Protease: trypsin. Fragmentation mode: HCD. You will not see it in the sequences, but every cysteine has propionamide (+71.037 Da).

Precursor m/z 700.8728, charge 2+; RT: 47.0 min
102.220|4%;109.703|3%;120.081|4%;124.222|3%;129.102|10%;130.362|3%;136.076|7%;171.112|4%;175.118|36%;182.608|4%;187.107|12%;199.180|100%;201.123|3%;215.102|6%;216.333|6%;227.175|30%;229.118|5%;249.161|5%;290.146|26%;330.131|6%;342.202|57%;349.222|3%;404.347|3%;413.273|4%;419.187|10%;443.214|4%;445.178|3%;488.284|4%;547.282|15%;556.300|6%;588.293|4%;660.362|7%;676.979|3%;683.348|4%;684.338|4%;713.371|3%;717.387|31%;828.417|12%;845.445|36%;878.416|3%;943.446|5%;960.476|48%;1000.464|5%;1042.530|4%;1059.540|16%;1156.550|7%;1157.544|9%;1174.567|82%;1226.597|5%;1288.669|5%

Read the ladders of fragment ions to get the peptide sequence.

The precursor m/z of 700.8728 at charge 2+ translates to a neutral mass of 1399.731 Da.

From the C-terminus, the y series, with water plus one proton (19.018) as its origin:
y1 175.118: +156.100 = R
y2 290.146: +115.028 = D
y3 419.187: +129.041 = E
y4 547.282: +128.095 = K
y5 660.362: +113.080 = L/I
y6 717.387: +57.025 = G
y7 845.445: +128.058 = Q
y8 960.476: +115.031 = D
y9 1059.540: +99.064 = V
y10 1174.567: +115.027 = D
From the last y ion to the whole peptide (MH+): 226.17 = possibly L/I + L/I

Take a proton (1.007) as the start and read the b series from the N-terminus:
b2 227.175: +226.168 = possibly L/I + L/I
b3 342.202: +115.027 = D
b5 556.300: +214.098 = tentatively D + V, order unknown

What the steps support is [gap 226.168]DVDQGLKEDR; they leave the rest open. Leu and Ile weigh the same, so both are written L.

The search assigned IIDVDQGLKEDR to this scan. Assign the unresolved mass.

II accounts for the 226.168 gap (calc. 226.168).
Peptide mass: 1399.731 Da (calculated).

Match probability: 0.99
Peak labels: int GL at 171.112, y1 at 175.118, int DV-CO at 187.107, a2 at 199.180, int ID-CO at 201.123, int DV at 215.102, b2 at 227.175, int ID at 229.118, y2 at 290.146, int DVD at 330.131, b3 at 342.202, y3 at 419.187, int IDVD at 443.214, y4 at 547.282, b5 at 556.300, y5 at 660.362, y6 at 717.387, y7-NH3 at 828.417, y7 at 845.445, y8-NH3 at 943.446, y8 at 960.476, y9 at 1059.540, y10-H2O at 1156.550, y10-NH3 at 1157.544, y10 at 1174.567